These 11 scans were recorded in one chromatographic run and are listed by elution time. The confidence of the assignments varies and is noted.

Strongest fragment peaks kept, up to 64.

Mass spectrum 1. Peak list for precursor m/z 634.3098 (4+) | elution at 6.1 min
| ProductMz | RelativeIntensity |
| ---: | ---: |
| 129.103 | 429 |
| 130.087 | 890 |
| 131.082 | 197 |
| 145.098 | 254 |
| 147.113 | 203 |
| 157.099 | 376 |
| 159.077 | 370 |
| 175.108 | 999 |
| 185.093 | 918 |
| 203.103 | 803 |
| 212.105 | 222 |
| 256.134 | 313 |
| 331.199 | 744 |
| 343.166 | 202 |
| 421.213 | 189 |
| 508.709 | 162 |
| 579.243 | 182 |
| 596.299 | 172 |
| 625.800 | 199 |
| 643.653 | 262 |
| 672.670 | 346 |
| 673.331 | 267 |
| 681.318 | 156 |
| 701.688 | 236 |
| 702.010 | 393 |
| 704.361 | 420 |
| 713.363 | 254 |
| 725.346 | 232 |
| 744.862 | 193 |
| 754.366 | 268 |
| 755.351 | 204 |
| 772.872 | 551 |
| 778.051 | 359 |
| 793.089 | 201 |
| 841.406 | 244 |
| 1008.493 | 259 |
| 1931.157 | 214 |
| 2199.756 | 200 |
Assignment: TTASASSAANKGGQASTTTHSASQPSK (confidence 0.90)
Order not shown by the fragments: S4-S6, N10-K11, G12-T19, S21-Q24, P25-S26
Fragment matches:
147.113  y1
331.199  y3
704.361  y7
421.213  y8 2+
772.872  y16 2+
596.299  y18 3+
643.653  y20 3+
1008.493  y21 2+
672.670  y21 3+
754.366  y24 3+
778.051  y25 3+
203.103  b2
129.103  y1-H2O
130.087  y1-NH3
157.099  y3-H2O 2+
185.093  b2-H2O
256.134  b3-H2O
343.166  b4-H2O
175.108  a2
131.082  int AS-CO
159.077  int AS

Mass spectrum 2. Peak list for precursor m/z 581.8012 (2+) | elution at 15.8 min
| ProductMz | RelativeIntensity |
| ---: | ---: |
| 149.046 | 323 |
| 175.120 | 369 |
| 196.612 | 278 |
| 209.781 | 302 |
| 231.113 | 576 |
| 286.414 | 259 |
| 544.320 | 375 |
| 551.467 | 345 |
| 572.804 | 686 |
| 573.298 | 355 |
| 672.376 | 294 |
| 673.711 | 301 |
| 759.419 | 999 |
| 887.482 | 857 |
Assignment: QFQSQQQIR (confidence 0.99)
Order not shown by the fragments: Q1-F2, Q6-I8
Fragment matches:
175.120  y1
544.320  y4
672.376  y5
759.419  y6
887.482  y7
572.804  prec-H2O 2+
573.298  prec-NH3 2+

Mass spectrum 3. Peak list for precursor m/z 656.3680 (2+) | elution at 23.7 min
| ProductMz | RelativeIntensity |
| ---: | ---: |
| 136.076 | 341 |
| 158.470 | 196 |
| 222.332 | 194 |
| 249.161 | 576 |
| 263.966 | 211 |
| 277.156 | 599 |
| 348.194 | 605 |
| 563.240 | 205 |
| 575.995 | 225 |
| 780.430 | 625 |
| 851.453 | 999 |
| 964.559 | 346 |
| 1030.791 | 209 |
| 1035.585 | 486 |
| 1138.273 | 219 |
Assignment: LYAIATTSTSKR (confidence 0.90)
Order not shown by the fragments: L1-Y2, T6-R12
Fragment matches:
780.430  y7
851.453  y8
964.559  y9
1035.585  y10
277.156  b2
348.194  b3
249.161  a2
136.076  imm(Y)

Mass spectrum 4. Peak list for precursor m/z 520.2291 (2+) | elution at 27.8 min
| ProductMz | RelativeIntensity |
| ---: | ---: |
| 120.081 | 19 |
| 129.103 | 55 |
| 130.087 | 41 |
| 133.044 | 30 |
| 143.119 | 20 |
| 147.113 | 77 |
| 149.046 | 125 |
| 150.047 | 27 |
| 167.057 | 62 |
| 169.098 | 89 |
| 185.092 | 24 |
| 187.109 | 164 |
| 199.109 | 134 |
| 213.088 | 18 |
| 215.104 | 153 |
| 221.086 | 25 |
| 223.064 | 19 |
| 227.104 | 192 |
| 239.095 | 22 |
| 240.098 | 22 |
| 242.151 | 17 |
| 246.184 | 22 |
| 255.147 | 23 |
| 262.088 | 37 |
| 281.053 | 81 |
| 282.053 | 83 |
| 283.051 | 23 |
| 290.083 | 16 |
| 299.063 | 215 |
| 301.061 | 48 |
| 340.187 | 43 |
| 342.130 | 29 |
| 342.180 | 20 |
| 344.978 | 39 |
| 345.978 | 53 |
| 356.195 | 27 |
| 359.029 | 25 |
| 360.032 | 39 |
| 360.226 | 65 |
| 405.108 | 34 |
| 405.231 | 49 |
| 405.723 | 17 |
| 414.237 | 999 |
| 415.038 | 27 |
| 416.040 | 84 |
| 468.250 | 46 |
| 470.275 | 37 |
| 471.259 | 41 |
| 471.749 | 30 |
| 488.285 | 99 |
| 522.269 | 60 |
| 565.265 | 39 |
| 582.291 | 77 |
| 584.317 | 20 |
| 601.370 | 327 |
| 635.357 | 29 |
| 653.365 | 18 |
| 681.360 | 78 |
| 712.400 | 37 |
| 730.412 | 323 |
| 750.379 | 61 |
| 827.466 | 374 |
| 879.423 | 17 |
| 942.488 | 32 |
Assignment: C(+57.02)EDISYPR (confidence 0.90)
Order not shown by the fragments: S5-R8
Fragment matches:
522.269  y4
635.357  y5
750.379  y6
879.423  y7
290.083  b2
405.108  b3
255.147  y2-NH3
133.044  a1
262.088  a2

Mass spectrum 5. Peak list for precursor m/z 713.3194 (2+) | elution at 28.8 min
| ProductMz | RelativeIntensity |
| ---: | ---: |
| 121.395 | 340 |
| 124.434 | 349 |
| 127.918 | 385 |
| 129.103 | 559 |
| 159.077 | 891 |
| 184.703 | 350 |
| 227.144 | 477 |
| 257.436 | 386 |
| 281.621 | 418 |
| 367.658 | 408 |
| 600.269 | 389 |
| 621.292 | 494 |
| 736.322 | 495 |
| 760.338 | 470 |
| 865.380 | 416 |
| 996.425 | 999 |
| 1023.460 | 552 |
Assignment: SAASIMEDSSNTGR (confidence 0.90)
Order not shown by the fragments: S1-A2, A3-I5, S9-R14
Fragment matches:
621.292  y6
736.322  y7
865.380  y8
996.425  y9
159.077  b2

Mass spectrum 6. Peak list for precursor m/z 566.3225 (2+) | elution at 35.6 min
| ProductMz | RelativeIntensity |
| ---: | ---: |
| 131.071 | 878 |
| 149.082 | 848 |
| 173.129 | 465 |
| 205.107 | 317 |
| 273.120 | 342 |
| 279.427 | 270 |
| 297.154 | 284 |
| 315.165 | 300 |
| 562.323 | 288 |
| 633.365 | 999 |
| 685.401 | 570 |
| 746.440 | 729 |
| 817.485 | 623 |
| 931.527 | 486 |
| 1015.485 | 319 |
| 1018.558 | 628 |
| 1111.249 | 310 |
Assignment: ISNALANTSLK (confidence 0.99)
Order not shown by the fragments: N7-K11
Fragment matches:
562.323  y5
633.365  y6
746.440  y7
817.485  y8
931.527  y9
1018.558  y10
315.165  b3
297.154  b3-H2O
173.129  a2
273.120  int SNA

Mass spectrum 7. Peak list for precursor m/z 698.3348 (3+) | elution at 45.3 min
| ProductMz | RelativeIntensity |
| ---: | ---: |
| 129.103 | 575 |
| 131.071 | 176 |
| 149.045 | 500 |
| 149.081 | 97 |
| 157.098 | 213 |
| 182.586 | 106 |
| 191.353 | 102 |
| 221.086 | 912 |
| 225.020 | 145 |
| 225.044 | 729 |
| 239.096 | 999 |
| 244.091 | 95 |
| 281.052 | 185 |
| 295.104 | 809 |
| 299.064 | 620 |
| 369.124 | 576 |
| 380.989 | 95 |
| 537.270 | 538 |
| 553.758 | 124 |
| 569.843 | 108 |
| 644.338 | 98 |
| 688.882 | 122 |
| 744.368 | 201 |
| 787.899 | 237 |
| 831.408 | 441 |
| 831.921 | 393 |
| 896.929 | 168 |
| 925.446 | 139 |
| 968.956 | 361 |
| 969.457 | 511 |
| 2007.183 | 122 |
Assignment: GVSGMSSSLVDMRPQNQSGR (confidence 0.90)
Order not shown by the fragments: G1-V2, S8-D11, M12-R20
Fragment matches:
537.270  y9 2+
744.368  y13 2+
787.899  y14 2+
831.408  y15 2+
896.929  y16 2+
925.446  y17 2+
968.956  y18 2+
157.098  b2
129.103  a2
969.457  y18 2+ M+1

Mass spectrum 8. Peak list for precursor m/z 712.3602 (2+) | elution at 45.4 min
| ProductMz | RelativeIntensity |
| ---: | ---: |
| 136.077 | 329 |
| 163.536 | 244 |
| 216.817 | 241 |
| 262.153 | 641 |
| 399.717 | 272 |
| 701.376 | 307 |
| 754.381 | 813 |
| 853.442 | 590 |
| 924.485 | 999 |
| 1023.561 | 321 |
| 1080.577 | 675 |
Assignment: AGNTGVAVTLYDSR (confidence 0.90)
Order not shown by the fragments: A1-T4, T9-D12, S13-R14
Fragment matches:
262.153  y2
754.381  y6
853.442  y7
924.485  y8
1023.561  y9
1080.577  y10
136.077  imm(Y)

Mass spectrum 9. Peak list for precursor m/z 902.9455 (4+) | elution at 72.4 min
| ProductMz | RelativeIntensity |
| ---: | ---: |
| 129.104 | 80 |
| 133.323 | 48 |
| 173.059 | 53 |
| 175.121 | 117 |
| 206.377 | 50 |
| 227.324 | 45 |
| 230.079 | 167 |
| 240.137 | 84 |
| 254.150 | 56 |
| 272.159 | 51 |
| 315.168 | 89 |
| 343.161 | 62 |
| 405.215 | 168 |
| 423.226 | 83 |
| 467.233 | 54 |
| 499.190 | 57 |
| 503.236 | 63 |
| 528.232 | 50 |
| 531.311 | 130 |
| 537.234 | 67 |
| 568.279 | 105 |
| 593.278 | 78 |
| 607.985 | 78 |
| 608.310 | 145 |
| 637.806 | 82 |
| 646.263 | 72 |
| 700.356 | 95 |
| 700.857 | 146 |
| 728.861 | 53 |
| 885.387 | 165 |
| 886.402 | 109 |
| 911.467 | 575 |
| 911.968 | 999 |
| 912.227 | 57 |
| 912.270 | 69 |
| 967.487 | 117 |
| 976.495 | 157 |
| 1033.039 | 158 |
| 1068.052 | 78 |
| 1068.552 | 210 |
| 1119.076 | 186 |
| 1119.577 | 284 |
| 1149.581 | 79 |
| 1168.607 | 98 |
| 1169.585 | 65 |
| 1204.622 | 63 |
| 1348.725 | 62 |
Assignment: DGGLGADGTATSSLAVTAIEPPLDHLAGSHHEPMKR (confidence 0.60)
Fragment matches:
175.121  y1
531.311  y4
1149.581  y10
700.356  y12 2+
467.233  y12 3+
911.467  y16 2+
607.985  y16 3+
1068.052  y19 2+
173.059  b2
230.079  b3
343.161  b4
967.487  y17-NH3 2+
315.168  a4
423.226  int PPLD
700.857  y12 2+ M+1
911.968  y16 2+ M+1

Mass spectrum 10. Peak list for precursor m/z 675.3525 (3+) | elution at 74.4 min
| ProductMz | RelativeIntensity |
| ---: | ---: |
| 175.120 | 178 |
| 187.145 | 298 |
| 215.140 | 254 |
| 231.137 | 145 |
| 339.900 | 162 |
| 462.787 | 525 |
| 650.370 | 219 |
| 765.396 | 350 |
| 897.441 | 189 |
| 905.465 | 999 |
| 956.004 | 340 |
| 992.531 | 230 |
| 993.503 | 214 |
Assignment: LTSSLREPFDIDQAYLR (confidence 0.90)
Order not shown by the fragments: L1-T2, S3-F9, D10-I11, Q13-L16
Fragment matches:
175.120  y1
650.370  y5
765.396  y6
993.503  y8
905.465  y15 2+
215.140  b2
187.145  a2

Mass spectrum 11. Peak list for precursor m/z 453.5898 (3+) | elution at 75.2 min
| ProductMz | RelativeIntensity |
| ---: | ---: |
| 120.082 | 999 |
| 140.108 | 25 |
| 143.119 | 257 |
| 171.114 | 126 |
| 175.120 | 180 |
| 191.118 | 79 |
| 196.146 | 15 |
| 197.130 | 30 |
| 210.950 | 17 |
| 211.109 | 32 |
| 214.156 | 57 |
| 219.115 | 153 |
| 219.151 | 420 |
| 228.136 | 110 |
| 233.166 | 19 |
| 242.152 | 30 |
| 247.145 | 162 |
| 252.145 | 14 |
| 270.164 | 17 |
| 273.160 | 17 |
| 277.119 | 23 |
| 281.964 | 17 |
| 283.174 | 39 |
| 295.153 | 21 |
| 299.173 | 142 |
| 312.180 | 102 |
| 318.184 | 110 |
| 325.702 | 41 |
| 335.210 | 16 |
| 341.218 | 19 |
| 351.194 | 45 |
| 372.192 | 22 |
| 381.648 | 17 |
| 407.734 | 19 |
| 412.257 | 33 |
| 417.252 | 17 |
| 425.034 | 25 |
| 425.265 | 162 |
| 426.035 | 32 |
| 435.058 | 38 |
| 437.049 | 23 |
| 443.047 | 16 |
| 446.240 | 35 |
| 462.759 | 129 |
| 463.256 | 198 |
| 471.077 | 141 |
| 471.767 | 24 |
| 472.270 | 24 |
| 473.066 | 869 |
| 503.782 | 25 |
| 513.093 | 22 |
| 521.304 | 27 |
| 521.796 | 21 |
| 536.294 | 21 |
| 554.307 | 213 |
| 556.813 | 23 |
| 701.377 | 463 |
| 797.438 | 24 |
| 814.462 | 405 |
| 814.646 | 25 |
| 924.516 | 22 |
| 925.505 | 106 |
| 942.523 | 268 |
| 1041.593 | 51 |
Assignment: VFAVQLFELHR (confidence 0.99)
Order not shown by the fragments: V1-F2
Fragment matches:
175.120  y1
312.180  y2
425.265  y3
554.307  y4
701.377  y5
351.194  y5 2+
814.462  y6
407.734  y6 2+
942.523  y7
471.767  y7 2+
1041.593  y8
521.304  y8 2+
556.813  y9 2+
247.145  b2
318.184  b3
417.252  b4
295.153  y2-NH3
536.294  y4-H2O
797.438  y6-NH3
924.516  y7-H2O
462.759  y7-H2O 2+
463.256  y7-NH3 2+
219.151  a2
143.119  int AV-CO
171.114  int AV
191.118  int FA-CO
214.156  int QL-CO
219.115  int FA
228.136  int VQ
242.152  int QL
277.119  int FE
299.173  int AVQ
341.218  int VQL
412.257  int AVQL
446.240  int FAVQ
120.082  imm(F)
472.270  y7 2+ M+1

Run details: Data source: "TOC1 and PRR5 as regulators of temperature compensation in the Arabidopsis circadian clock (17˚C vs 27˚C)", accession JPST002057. The sample material stems from Arabidopsis thaliana. Protease: trypsin. Which instrument and fragmentation? Orbitrap Exploris 480 and HCD.